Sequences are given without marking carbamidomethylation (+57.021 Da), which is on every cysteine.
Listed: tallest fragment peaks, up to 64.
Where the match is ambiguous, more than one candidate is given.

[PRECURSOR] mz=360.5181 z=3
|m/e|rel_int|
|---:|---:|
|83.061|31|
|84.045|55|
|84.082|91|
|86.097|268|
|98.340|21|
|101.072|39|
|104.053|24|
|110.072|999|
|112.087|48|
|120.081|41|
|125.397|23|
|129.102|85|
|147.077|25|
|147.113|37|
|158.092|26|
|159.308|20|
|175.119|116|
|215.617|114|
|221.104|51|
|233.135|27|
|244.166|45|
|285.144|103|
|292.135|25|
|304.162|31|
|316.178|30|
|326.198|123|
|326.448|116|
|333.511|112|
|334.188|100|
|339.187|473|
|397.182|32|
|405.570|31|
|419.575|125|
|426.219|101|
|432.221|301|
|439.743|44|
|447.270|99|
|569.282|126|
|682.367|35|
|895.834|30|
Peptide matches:
#1 HM[+15.9949]IIHQER [95%]
Monoisotopic mass: 1078.5342 Da
Share of listed intensity explained: 69%
Bonds covered: 5 of 7
Observed mass: 1078.532 Da
Residues whose order the peaks leave open: H1-I3
Matched peaks: 84.045 Imm-E-H2O, 86.097 Imm-L/I, 101.072 Imm-Q, 104.053 Imm-M, 110.072 Imm-H, 112.087 Imm-R-NH3, 158.092 y1-NH3, 175.119 y1, 221.104 b2-CH4SO, 285.144 y4++, 304.162 y2, 334.188 b3-CH4SO, 339.187 precursor-CH4SO+++, 432.221 y3, 447.270 b4-CH4SO, 569.282 y4, 682.367 y5

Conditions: Organism of origin: Homo sapiens. Experimental condition: treatment: SP1 motif DNA; method: label-free; digestion: trypsin and LysC. Protease for the digest: trypsin. The technique used to fragment the peptides was HCD.